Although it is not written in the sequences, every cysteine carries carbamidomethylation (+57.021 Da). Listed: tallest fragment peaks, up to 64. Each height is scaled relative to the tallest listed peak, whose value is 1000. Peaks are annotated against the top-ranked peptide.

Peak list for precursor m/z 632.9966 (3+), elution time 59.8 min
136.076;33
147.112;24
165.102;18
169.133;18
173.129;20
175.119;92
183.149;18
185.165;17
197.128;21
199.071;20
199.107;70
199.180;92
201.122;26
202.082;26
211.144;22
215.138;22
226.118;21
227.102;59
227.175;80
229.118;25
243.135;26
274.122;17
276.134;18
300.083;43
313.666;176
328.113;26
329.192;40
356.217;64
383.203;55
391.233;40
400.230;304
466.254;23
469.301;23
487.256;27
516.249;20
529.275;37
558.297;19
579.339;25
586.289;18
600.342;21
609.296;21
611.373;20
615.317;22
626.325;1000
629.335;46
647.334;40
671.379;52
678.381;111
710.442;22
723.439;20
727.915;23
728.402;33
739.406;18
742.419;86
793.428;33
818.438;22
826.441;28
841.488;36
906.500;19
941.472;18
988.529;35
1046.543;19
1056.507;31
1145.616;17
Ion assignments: 175.119 -> y1 +R | 400.230 -> y3 +PQ | 529.275 -> y4 +E | 626.325 -> y5 +P | 313.666 -> y5++ | 739.406 -> y6 +I | 826.441 -> y7 +S | 941.472 -> y8 +D | 227.175 -> b2 +LL | 356.217 -> b3 +E | 469.301 -> b4 +L | 600.342 -> b5 +M | 671.379 -> b6 +A | 742.419 -> b7 +A | 841.488 -> b8 +V | 383.203 -> y3-NH3 | 609.296 -> y5-NH3 | 199.180 -> a2 | 173.129 -> int(SI-CO) | 183.149 -> int(IP-CO) | 199.107 -> int(PE-CO) | 201.122 -> int(SI) | 211.144 -> int(IP) | 215.138 -> int(LE-CO) | 226.118 -> int(PQ) | 227.102 -> int(PE) | 243.135 -> int(LE) | 274.122 -> int(MAA) | 487.256 -> int(LELM)
Top hit: LLELMAAVDDSIPEPQR (prob. 99%)
Intensity explained: 72%
Backbone bonds with an ion: 14 of 16
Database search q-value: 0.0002
Protein match: Elongation factor Tu (tuf, Q0RRS3)
Position in protein: 191-207
Species: Frankia alni
Observed mass: 1895.968 Da

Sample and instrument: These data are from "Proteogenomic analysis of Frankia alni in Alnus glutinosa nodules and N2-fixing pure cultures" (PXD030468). The sample was prepared from Frankia alni. Peptides were generated by digestion with trypsin. Analysis was carried out on Q Exactive HF.